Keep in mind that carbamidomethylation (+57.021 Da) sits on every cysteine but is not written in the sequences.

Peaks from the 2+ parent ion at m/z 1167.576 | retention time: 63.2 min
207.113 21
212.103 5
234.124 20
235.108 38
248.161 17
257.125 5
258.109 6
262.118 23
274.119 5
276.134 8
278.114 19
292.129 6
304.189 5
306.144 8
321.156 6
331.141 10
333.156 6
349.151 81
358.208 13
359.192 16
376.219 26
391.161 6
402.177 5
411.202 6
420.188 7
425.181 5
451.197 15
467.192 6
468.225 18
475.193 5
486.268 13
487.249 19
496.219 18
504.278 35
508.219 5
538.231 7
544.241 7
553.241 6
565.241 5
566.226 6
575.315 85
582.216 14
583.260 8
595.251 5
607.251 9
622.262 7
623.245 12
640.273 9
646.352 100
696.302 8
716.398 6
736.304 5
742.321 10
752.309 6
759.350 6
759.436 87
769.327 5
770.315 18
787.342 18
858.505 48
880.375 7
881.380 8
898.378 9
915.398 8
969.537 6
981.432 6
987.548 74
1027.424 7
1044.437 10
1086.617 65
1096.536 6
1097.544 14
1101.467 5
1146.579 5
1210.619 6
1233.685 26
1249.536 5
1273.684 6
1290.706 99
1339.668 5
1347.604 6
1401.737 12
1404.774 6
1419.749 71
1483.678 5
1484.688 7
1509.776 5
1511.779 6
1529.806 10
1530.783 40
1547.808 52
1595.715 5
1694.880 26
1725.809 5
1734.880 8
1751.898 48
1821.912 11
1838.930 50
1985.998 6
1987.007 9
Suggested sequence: AYNFSGFQEGFVEVLAAQQTK - very high, 99%
PTMs: none
Elemental formula: C107H156N26O33
Calculated monoisotopic mass: 2333.1328 Da
Interpreted peaks:
248.161 y2
376.219 y3
504.278 y4
575.315 y5
646.352 y6
759.436 y7
858.505 y8
987.548 y9
1086.617 y10
1233.685 y11
1290.706 y12
1419.749 y13
1547.808 y14
1694.880 y15
1751.898 y16
1838.930 y17
1985.998 y18
235.108 b2
349.151 b3
496.219 b4
640.273 b6
787.342 b7
915.398 b8
1044.437 b9
1101.467 b10
1347.604 b12
358.208 y3-H2O
359.192 y3-NH3
486.268 y4-H2O
487.249 y4-NH3
969.537 y9-H2O
1273.684 y12-NH3
1401.737 y13-H2O
1529.806 y14-H2O
1530.783 y14-NH3
1734.880 y16-NH3
1821.912 y17-NH3
331.141 b3-H2O
565.241 b5-H2O
566.226 b5-NH3
622.262 b6-H2O
623.245 b6-NH3
769.327 b7-H2O
770.315 b7-NH3
898.378 b8-NH3
1027.424 b9-NH3
207.113 a2
321.156 a3
468.225 a4
759.350 a7
234.124 int. NF-CO
257.125 int. QQ
258.109 int. QE
262.118 int. NF
274.119 int. FSG-H2O
276.134 int. FQ
278.114 int. YN
292.129 int. FSG
333.156 int. GFQ
420.188 int. SGFQ
425.181 int. YNF
1987.007 y18 isotope

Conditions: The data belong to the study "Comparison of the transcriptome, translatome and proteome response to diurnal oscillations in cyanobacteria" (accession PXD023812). The biological material was derived from Synechocystis sp. PCC 6803 substr. GT-I. Conditions of this sample: strain: PCC 6803 substrain GT-I; material: cells; medium: BG-11; setting: turbidostat photobioreactor, artificial day-night light regime, 7% CO2. Proteolysis was carried out with trypsin. Run on Q Exactive HF, fragmented with HCD.